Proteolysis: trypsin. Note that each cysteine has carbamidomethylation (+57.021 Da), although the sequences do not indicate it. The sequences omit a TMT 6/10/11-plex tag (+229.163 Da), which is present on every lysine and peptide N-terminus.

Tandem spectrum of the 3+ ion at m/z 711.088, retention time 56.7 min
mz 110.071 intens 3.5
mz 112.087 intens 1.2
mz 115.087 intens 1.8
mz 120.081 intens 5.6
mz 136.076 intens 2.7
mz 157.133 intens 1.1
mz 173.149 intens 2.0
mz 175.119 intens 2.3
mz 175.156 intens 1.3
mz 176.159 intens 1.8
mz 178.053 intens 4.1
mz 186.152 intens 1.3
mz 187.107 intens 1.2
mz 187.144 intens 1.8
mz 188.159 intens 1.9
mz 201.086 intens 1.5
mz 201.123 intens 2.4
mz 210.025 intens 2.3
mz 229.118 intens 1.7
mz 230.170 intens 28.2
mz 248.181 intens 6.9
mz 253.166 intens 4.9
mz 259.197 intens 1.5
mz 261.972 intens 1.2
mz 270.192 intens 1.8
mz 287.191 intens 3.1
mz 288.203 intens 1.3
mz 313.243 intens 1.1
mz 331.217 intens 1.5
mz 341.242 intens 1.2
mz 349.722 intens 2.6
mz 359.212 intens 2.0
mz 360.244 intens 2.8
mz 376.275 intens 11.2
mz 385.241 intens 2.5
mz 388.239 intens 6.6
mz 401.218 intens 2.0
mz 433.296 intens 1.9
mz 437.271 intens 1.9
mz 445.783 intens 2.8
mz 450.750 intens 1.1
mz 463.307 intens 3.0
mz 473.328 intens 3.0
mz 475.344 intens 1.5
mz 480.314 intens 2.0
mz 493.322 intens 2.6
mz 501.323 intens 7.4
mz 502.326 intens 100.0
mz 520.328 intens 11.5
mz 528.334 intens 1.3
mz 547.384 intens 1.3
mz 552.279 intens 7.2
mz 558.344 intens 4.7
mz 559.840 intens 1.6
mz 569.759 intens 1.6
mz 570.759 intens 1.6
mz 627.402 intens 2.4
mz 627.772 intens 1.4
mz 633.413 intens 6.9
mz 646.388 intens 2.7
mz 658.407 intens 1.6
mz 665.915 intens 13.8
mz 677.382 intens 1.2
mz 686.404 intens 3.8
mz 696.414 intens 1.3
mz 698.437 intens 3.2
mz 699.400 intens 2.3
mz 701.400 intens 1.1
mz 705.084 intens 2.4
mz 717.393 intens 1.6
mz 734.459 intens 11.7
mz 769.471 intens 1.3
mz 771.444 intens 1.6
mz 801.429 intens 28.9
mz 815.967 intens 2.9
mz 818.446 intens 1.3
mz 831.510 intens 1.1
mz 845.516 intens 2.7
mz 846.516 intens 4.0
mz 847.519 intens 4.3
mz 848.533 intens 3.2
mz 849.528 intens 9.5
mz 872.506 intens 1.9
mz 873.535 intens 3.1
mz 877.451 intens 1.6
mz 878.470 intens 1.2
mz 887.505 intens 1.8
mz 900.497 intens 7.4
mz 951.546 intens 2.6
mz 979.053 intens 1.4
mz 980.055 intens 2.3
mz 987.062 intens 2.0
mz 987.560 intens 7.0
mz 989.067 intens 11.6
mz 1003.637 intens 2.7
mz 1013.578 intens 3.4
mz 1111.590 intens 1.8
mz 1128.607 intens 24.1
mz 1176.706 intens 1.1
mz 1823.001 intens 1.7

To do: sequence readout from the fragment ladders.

The precursor at m/z 711.088 with charge 3+ has a neutral mass of 2130.242 Da.

The y ions, taken from the C-terminus, build up from water plus a proton (19.018):
y1 376.275: +357.257 = K(+229.16)
y2 463.307: +87.032 = S
y3 520.328: +57.021 = G
y4 633.413: +113.085 = L/I
y5 734.459: +101.046 = T
y7 1003.637: +269.178 = maybe L/I + R; order not shown
Difference between MH+ and the last y ion: 1127.61 = a gap that this step does not resolve

b series, reading in from the N-terminus, initial value a proton (1.007):
b1 287.191: +286.184 = G with the terminal +229.16
b2 388.239: +101.048 = T
b3 501.323: +113.084 = L/I
b4 558.344: +57.021 = G
b5 686.404: +128.060 = Q
b6 801.429: +115.025 = D
b7 900.497: +99.068 = V
b8 1013.578: +113.081 = L/I
b9 1128.607: +115.029 = D

Together the steps give GTLGQDVLD<gap 269.178>TLGSK, with each open stretch written as its mass. L is written for L/I.

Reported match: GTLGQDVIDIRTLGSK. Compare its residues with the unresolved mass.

- IR: calculated 269.185, observed 269.178
The peptide's calculated mass is 2130.241 Da.

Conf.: 99%
Ion assignments: R-NH3 immonium at 112.09, internal ID-CO at 201.12, internal ID at 229.12, cleaved tag at 230.17, a1 at 259.20, internal IR at 270.19, b1 at 287.19, a2 at 360.24, y1 at 376.28, b2 at 388.24, y6-NH3++ at 437.27, y6++ at 445.78, y2 at 463.31, a3 at 473.33, y7-H2O++ at 493.32, b3 at 501.32, y7++ at 502.33, y3 at 520.33, b4 at 558.34, y8++ at 559.84, y4 at 633.41, a5 at 658.41, y10++ at 665.92, b5 at 686.40, b11++ at 699.40, prec-H2O+++ at 705.08, y5 at 734.46, b6 at 801.43, y13++ at 815.97, y14++ at 872.51, y6-NH3 at 873.54, b7 at 900.50, y7 at 1003.64, b8 at 1013.58, b9-NH3 at 1111.59, b9 at 1128.61
Likely also present: QAVVAAAAGADFIAPSAAM[Oxidation]DGQVQAIR, charge 4, m/z 711.88; its peaks: y1 at 175.12, y2 at 288.20, b3 at 528.33, b4 at 627.40, b5 at 698.44, b6 at 769.47, y7 at 771.44